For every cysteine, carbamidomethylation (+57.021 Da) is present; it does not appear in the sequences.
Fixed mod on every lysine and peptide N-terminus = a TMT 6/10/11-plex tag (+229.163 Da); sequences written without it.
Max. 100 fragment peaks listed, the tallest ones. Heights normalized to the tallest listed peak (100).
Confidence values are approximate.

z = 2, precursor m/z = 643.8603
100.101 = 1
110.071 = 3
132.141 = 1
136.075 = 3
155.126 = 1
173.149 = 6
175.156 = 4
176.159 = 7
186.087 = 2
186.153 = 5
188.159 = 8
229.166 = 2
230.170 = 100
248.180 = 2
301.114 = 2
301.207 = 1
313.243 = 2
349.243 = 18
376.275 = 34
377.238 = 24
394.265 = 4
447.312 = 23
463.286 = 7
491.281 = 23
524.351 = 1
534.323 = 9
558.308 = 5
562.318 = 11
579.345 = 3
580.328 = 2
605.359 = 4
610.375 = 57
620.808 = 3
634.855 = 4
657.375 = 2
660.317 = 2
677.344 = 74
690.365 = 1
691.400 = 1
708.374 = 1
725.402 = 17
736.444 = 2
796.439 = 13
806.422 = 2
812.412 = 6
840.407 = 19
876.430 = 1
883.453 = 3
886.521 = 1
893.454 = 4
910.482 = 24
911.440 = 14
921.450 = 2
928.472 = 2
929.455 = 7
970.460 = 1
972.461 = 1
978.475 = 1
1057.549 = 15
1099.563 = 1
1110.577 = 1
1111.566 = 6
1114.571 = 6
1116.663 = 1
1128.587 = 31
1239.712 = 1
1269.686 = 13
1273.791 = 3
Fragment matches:
ion	m/z
y(1) +K	376.28
y(2) +A	447.31
y(3) +Y	610.38
y(4) +D	725.40
y(5) +A	796.44
y(6) +N	910.48
b(1) +F	377.24
b(2) +N	491.28
b(3) +A	562.32
b(4) +D	677.34
b(5) +Y	840.41
b(6) +A	911.44
y(4)-17	708.37
y(6)-17	893.45
b(4)-17	660.32
a(1)	349.24
a(2)	463.29
a(3)	534.32
a(5)	812.41
a(6)	883.45
precursor-18^2	634.86
int NA	186.09
int NAD	301.11
imm(Y)	136.08
whole tag	230.17
Plausible peptides:
- FNADYAK (near certain, 99%)
Intensity explained: 75%; Bond coverage: 6 of 6; Source protein: DNA replication and repair protein RecF (recF, P68863); Position in protein: 63-69; Taxon: Staphylococcus aureus; Residues whose order the peaks leave open: none

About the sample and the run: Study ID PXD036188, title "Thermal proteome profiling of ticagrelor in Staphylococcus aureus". Organism(s): Staphylococcus aureus. Recorded for this sample: tmt mix: ticagrelor doses and temperatures (2D thermal proteome profiling). Proteolytic enzyme: trypsin. Note that the instrument was Q Exactive.